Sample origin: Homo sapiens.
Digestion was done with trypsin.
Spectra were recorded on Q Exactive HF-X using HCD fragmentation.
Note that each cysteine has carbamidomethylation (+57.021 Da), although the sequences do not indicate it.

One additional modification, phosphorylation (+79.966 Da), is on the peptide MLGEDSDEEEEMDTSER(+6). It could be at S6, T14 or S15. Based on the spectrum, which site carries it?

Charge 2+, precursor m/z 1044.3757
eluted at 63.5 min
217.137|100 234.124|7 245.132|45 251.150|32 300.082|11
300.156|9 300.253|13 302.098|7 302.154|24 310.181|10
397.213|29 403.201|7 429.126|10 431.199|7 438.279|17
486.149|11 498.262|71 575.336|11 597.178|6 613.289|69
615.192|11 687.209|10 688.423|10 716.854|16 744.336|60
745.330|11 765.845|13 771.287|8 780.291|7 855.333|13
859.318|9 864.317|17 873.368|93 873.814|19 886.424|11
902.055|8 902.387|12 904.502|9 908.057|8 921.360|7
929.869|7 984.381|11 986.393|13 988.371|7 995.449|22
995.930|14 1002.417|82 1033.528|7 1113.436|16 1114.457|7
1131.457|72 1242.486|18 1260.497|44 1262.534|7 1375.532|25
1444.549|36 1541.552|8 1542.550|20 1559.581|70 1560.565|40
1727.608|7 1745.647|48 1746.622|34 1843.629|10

The peptide is MLGEDS(ph)DEEEEMDTSER(+6); the site is S6. Evidence: y(7) at 873.368, y(8) at 1002.417 and y(9) at 1131.457. Fits S6. Does not fit T14. What is seen for y(7) at 873.368, y(8) at 1002.417 and y(9) at 1131.457 fits S6 and does not fit S15.

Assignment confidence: confident, 99%
Interpreted peaks:
310.181  y(2)
397.213  y(3)
498.262  y(4)
613.289  y(5)
744.336  y(6)
873.368  y(7)
1002.417  y(8)
1131.457  y(9)
1260.497  y(10)
1375.532  y(11)
1542.550  y(12)
1843.629  y(15)
245.132  b(2)
302.154  b(3)
431.199  b(4)
1113.436  y(9)-H2O
1242.486  y(10)-H2O
1444.549  y(12)-H3PO4
1559.581  y(13)-H3PO4
780.291  y(13)-H3PO4 2+
1745.647  y(15)-H3PO4
929.869  y(16)-H3PO4 2+
859.318  b(8)-H3PO4
988.371  b(9)-H3PO4
217.137  a(2)
403.201  a(4)
300.156  internal LGE
302.098  internal GED